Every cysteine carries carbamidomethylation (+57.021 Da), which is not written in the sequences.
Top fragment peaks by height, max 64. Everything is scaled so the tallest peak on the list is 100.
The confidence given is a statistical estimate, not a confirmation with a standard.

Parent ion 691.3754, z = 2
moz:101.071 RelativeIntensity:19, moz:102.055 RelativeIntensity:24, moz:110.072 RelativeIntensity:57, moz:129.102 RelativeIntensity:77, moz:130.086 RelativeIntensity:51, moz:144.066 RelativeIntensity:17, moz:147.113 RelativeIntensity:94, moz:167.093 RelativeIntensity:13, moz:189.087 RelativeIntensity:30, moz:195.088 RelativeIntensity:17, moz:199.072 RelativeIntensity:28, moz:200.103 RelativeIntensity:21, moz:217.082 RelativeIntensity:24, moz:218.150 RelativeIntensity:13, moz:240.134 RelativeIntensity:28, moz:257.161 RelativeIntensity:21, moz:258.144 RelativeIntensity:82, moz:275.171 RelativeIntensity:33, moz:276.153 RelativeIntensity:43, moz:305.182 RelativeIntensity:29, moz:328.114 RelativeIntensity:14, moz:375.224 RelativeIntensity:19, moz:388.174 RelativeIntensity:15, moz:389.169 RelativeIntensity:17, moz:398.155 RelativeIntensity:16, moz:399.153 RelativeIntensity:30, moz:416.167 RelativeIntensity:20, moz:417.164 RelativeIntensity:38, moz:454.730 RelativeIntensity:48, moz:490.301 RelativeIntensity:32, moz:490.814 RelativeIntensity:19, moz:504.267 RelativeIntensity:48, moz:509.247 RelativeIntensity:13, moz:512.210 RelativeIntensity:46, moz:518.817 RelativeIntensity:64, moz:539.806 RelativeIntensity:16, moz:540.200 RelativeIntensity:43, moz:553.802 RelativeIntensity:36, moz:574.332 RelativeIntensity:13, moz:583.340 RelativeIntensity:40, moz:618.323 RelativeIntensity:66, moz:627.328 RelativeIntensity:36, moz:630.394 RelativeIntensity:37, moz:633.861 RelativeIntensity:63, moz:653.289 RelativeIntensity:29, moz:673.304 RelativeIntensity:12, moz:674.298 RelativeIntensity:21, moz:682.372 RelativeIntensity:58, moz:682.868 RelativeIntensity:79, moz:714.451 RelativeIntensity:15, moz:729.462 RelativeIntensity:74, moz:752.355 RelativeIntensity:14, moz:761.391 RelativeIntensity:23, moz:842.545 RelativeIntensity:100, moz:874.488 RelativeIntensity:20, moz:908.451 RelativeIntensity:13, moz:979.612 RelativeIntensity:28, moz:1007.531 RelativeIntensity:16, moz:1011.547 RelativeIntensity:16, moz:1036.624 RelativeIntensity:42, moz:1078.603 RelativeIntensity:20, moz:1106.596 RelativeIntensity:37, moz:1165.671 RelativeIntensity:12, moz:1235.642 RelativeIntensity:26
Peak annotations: 147.113 is y1 | 276.153 is y2 | 375.224 is y3 | 630.394 is y5 | 729.462 is y6 | 842.545 is y7 | 979.612 is y8 | 490.301 is y8(2+) | 1036.624 is y9 | 518.817 is y9(2+) | 1165.671 is y10 | 583.340 is y10(2+) | 633.861 is y11(2+) | 217.082 is b2 | 540.200 is b5 | 653.289 is b6 | 752.355 is b7 | 908.451 is b8 | 454.730 is b8(2+) | 1007.531 is b9 | 504.267 is b9(2+) | 1106.596 is b10 | 553.802 is b10(2+) | 1235.642 is b11 | 618.323 is b11(2+) | 129.102 is y1-18 | 130.086 is y1-17 | 258.144 is y2-18 | 574.332 is y10-18(2+) | 199.072 is b2-18 | 328.114 is b3-18 | 189.087 is a2 | 512.210 is a5 | 1078.603 is a10 | 682.372 is prec-18(2+) | 682.868 is prec-17(2+) | 167.093 is int(GH-28) | 195.088 is int(GH) | 102.055 is immonium E | 110.072 is immonium H
First choice: DTEGHLVRVVEK
How sure: confident, 99%
Modified residues: none; Calculated mass: 1380.7361 Da; From protein: Na(+)/H(+) exchange regulatory cofactor NHE-RF3 (PDZK1, Q5T2W1); Protein positions: 29-40; Measured neutral mass: 1380.736 Da; Residues the ladder does not order: none

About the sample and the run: The specimen is from Homo sapiens. Conditions of this sample: method: Q Exactive, LC-MS/MS. Proteins were digested with trypsin. Fragmentation was done with HCD.